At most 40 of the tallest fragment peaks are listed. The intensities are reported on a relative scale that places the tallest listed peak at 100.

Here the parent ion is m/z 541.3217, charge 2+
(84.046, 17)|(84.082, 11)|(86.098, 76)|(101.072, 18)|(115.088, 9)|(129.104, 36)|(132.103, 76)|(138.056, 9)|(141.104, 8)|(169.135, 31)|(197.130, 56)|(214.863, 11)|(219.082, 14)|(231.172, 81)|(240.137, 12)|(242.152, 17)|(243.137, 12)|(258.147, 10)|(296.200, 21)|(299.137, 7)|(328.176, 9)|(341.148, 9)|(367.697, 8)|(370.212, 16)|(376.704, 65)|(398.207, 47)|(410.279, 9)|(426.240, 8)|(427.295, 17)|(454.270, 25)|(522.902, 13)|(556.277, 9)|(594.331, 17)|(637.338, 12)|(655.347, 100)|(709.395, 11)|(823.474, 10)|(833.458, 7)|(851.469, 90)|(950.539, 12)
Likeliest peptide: KEPGSGVPVVL (very strong, 99%)
Modified residues: none
Elemental formula: C49H84N12O15
Matched intensity: 77%
Protein: Peptidyl-glycine alpha-amidating monooxygenase (PAM, P19021)
Observed mass: 1080.629 Da
Peaks accounted for: 132.10 y1 +L, 231.17 y2 +V, 427.30 y4 +PV, 258.15 b2 +KE, 556.28 b6, 655.35 b7 +V, 328.18 b7(2+), 376.70 b8(2+) +P, 851.47 b9 +V, 426.24 b9(2+), 950.54 b10 +V, 240.14 b2-18, 637.34 b7-18, 367.70 b8-18(2+), 833.46 b9-18, 823.47 a9, 169.14 internal VP-28, 197.13 internal VP, 296.20 internal VPV, 299.14 internal PGSG, 398.21 internal PGSGV, 84.05 imm E-18, 84.08 imm K-17, 86.10 imm L/I

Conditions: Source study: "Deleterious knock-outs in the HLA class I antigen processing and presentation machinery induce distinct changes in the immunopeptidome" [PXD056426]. Derived from Homo sapiens. Sample details: strain: HAP1; material: cultured cells; extract: HLA class I immunopeptides (W6/32 immunoprecipitation). The analysis was done without digesting the sample with a protease. Spectra were recorded on Q Exactive HF using HCD fragmentation.